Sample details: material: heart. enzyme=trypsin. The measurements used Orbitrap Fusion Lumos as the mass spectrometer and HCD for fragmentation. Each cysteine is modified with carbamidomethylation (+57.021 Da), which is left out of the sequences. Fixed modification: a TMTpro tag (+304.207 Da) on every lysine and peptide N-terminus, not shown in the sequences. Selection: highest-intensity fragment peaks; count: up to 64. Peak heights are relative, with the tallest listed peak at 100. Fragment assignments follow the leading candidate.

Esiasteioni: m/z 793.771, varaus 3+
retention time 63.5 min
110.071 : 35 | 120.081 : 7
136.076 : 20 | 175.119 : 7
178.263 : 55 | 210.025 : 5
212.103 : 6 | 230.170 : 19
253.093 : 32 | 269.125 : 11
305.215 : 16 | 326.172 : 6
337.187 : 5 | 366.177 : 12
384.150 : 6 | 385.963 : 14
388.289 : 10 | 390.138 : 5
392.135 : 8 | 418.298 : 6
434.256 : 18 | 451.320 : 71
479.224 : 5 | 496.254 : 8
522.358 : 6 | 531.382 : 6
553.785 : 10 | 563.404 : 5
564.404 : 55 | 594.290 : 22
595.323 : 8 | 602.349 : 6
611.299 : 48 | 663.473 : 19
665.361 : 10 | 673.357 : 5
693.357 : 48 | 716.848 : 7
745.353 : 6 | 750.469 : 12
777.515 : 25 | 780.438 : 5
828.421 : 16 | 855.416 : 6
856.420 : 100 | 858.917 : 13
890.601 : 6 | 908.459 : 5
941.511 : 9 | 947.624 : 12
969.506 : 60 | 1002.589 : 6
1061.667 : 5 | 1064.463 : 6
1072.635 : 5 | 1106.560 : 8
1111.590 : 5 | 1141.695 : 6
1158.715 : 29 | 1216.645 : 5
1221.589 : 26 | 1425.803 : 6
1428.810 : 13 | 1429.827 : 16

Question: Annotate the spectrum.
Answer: 451.320 y1 +K, 564.404 y2 +L, 663.473 y3 +V, 777.515 y4 +N, 890.601 y5 +L, 947.624 y6 +G, 1061.667 y7 +N, 1158.715 y8 +P, 434.256 b1 +E, 594.290 b2 +C, 693.357 b3 +V, 856.420 b4 +Y, 969.506 b5 +I, 1106.560 b6 +H, 553.785 b6²⁺, 1221.589 b7 +D, 611.299 b7²⁺, 716.848 b9²⁺ +PN, 745.353 b10²⁺ +G, 858.917 b12²⁺ +LN, 908.459 b13²⁺ +V, 1141.695 y8-NH3, 665.361 a3, 828.421 a4, 941.511 a5, 212.103 int PN, 253.093 int HD, 269.125 int PNG, 366.177 int IHD, 384.150 int DPNG, 496.254 int PNGLN, 595.323 int PNGLNV, 110.071 imm H, 136.076 imm Y, 305.215 cleaved tag

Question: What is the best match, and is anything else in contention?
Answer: ECVYIHDPNGLNVLK
Estimated confidence: almost certain, 99%

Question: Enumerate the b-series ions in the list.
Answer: b1, b2, b3, b4, b5, b6, b7, b9, b10, b12 and b13.

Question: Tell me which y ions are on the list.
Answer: y1, y2, y3, y4, y5, y6, y7 and y8.

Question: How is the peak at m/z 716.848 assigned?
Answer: m/z: 716.848 | Ion: b9²⁺ | Description: the first 9 residues (ECVYIHDPN), charge 2+

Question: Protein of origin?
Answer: Stabilin-1 (Stab1, Q8R4Y4), residues 691 to 705.